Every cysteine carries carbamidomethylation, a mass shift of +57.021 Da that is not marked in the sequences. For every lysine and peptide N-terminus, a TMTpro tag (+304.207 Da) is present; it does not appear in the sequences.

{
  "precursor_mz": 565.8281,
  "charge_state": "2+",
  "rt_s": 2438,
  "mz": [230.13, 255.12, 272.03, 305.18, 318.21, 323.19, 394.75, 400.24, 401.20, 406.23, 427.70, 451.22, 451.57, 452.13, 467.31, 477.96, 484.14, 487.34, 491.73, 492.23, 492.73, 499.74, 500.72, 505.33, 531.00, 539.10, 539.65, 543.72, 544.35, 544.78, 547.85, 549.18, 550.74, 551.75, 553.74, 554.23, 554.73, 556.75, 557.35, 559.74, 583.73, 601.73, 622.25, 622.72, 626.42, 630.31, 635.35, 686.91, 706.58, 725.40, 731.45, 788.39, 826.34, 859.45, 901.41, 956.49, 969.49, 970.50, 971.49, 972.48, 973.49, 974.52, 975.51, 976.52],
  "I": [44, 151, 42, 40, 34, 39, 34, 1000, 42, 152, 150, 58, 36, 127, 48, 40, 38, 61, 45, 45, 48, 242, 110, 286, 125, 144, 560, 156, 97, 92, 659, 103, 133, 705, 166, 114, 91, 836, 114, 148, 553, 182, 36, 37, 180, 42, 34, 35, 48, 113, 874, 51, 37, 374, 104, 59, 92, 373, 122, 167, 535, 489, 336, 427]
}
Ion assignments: 272.03 = y2; 400.24 = y4; 626.42 = y6; 725.40 = y7; 406.23 = b1; 505.33 = b2; 731.45 = b4; 788.39 = b5; 859.45 = b6; 956.49 = b7; 255.12 = y2-NH3; 487.34 = b2-H2O; 556.75 = precursor-H2O++; 401.20 = y4 iso1
Peptide: TVPEGAPR
Reliability: almost certain, 99%
Other candidates: none
Calculated mass: 1129.6416 Da
Mass error: +0.0 ppm
Cleavages seen: 6 of 7
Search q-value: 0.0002
Protein match: Putative glyoxalase/bleomycin resistance protein, dioxygenase superfamily (KY5_5014c, A0A291QEJ8)
Species: Streptomyces formicae
Residues the ladder does not order: P3-E4

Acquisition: Sample origin: Streptomyces formicae. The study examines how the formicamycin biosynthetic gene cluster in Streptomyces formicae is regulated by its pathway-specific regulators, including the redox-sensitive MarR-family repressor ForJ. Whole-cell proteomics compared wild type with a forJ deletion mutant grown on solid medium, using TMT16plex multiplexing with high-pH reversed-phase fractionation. Sample conditions: material: whole-cell biomass; medium: SFM agar; time: 5 days growth. Protease: trypsin. Instrument: Orbitrap Eclipse; fragmentation: CID. Expect fragment mass errors of up to 0.5 m/z.